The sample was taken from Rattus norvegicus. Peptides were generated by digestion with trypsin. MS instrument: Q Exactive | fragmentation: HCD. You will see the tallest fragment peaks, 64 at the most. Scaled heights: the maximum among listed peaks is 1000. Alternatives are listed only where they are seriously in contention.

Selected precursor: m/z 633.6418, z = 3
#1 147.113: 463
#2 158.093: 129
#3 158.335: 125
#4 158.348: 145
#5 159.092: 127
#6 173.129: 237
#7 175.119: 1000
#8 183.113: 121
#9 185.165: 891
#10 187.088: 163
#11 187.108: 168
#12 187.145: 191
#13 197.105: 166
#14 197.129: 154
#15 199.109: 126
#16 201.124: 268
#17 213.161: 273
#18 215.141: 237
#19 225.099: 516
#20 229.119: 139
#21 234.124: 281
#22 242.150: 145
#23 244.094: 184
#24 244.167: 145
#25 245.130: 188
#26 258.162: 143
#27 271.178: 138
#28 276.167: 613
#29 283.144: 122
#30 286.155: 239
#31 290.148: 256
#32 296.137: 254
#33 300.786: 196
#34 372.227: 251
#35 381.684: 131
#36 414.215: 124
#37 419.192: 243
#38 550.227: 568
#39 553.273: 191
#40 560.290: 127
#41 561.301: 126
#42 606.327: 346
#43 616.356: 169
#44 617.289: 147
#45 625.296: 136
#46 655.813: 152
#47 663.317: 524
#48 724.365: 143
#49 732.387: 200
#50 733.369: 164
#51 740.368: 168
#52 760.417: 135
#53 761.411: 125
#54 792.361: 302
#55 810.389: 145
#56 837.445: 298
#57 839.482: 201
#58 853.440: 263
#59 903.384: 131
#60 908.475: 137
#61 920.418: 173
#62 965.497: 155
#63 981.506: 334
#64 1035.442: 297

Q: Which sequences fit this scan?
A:
  NFKYPTIDQELMEDR: very likely

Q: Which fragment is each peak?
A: 175.119 [y1+ +R], 290.148 [y2+ +D], 419.192 [y3+ +E], 550.227 [y4+ +M], 663.317 [y5+ +L], 792.361 [y6+ +E], 920.418 [y7+ +Q], 1035.442 [y8+ +D], 625.296 [y10++ +TI], 553.273 [b4+], 158.093 [y1-NH3+], 903.384 [y7-NH3+], 810.389 [y13-H2O++], 733.369 [b6-H2O+], 234.124 [a2+]

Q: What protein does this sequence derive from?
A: All-trans-retinol dehydrogenase [NAD(+)] ADH4 (Adh4, Q64563), residues 117 to 131.

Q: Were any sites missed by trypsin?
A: It contains 1, located after K3.

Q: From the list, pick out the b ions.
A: b4.